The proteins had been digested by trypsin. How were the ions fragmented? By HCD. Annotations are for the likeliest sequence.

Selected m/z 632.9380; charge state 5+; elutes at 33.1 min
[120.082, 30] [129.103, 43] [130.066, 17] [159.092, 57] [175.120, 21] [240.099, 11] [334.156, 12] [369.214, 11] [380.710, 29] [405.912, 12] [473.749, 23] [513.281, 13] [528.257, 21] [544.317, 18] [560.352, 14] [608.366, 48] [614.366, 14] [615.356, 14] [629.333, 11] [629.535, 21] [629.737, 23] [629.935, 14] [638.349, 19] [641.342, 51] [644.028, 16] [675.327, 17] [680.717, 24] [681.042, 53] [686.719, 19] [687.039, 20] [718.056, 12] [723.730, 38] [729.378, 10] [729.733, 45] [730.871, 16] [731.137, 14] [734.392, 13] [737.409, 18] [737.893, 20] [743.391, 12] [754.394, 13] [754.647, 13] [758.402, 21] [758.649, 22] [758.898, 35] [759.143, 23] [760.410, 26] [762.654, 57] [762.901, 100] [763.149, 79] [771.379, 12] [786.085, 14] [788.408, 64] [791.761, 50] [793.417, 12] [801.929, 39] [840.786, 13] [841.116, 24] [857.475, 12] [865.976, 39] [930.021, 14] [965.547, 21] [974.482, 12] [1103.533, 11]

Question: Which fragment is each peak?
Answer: b6 (788.408); imm(W) (159.092); b5 (641.342); y18+++ (791.761); y9++ (608.366); y17+++ (729.733); y1-H2O (129.103); y12++ (801.929); y13++ (865.976); imm(F) (120.082); a6 (760.410); y19+++ isotope (841.116); parent-NH3^5 isotope (629.737); y15++ (965.547); internal-NREQ (528.257); parent-NH3^5 (629.535); y16+++ (686.719); y11++ (737.409); y15+++ (644.028); parent-NH3^5 2nd isotope (629.935); y4 (560.352); y14++ (930.021); y19+++ (840.786); b4 (513.281); y13-NH3++ (857.475); y9+++ (405.912); y12-NH3++ (793.417); b7 (974.482); internal-FW (334.156); b6-NH3 (771.379); b8 (1103.533); parent-H2O^5 (629.333)

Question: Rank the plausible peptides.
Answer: INREQFWEQAKKEEELRKEEERKK
Chance of being right: 99%
Other candidates: n/a

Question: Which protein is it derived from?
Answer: Drebrin (DBN1, Q16643), residues 175 to 198.